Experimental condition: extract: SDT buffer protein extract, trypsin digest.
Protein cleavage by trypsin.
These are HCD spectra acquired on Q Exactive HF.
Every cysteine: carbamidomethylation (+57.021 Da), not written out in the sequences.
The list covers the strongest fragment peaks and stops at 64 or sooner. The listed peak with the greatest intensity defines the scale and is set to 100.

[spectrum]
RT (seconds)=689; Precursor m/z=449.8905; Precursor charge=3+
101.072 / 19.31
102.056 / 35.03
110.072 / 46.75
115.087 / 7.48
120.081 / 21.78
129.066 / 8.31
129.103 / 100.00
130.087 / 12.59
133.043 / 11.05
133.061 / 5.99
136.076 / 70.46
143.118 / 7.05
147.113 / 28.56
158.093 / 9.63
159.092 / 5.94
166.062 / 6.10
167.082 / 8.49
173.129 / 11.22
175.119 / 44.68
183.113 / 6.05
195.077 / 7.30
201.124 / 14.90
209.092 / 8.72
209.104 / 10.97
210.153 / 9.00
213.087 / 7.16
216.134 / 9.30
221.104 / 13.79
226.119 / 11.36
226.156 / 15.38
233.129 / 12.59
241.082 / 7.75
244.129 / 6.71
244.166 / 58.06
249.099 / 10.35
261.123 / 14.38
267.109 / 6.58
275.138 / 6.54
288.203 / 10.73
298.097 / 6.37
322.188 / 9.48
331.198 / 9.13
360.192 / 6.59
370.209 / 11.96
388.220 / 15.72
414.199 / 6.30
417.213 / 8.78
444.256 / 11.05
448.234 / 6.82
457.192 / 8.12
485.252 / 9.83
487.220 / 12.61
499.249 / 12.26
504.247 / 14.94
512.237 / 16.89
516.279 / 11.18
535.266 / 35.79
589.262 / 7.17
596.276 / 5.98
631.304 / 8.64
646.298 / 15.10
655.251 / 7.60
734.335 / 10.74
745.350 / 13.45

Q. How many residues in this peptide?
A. Length: 12 residues.

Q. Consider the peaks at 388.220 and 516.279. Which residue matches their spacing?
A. The residue mass of glutamine (Q) is 128.059, which matches the gap of 128.059.

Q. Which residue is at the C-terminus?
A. Lysine (K).

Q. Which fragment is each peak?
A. 101.072: imm Q; 129.103: y1-H2O; 130.087: y1-NH3; 136.076: imm Y; 147.113: y1; 216.134: a2; 226.119: b2-H2O; 226.156: y2-H2O; 244.129: b2; 244.166: y2; 331.198: y3; 360.192: int(PYV); 370.209: y4-H2O; 388.220: y4; 414.199: y8-NH3++; 487.220: b4-NH3; 499.249: y5-NH3; 504.247: b4; 516.279: y5; 589.262: int(PYVND); 631.304: y6; 745.350: y7

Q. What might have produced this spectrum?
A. DKPYVNDQGSPK 99%

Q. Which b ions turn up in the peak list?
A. b2 and b4.